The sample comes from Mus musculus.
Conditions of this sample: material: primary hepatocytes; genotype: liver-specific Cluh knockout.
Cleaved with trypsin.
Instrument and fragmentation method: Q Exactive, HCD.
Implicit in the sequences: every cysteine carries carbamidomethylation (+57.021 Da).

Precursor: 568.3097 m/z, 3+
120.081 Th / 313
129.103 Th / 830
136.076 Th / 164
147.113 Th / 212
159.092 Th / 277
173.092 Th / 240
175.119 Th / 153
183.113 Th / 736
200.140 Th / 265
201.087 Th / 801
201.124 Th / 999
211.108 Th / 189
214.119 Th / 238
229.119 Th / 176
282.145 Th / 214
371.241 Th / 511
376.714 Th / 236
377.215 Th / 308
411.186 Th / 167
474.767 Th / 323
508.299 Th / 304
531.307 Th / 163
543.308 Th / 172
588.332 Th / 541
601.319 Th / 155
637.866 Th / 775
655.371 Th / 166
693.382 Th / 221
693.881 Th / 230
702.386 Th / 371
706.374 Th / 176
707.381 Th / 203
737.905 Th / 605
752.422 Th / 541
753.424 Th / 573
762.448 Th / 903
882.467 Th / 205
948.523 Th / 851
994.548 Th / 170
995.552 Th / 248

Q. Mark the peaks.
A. {"y1": 147.113, "y7": 762.448, "y8": 948.523, "y8++": 474.767, "y9++": 531.307, "y10++": 588.332, "y11++": 637.866, "y12++": 702.386, "y13++": 737.905, "b2": 229.119, "y1-H2O": 129.103, "y12-H2O++": 693.382, "b2-H2O": 211.108, "b3-H2O": 282.145, "b4-H2O": 411.186, "a2": 201.124, "internal-AE-CO": 173.092, "internal-AE": 201.087, "internal-VN": 214.119, "imm. W": 159.092, "y12-H2O++ M+1": 693.881}

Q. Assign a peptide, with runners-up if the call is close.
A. EVAEVNLWGTVRTTK
How sure: 99%

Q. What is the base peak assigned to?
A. You are looking at a2 at m/z 201.124, which corresponds to the first 2 residues (EV), charge 1+, minus CO.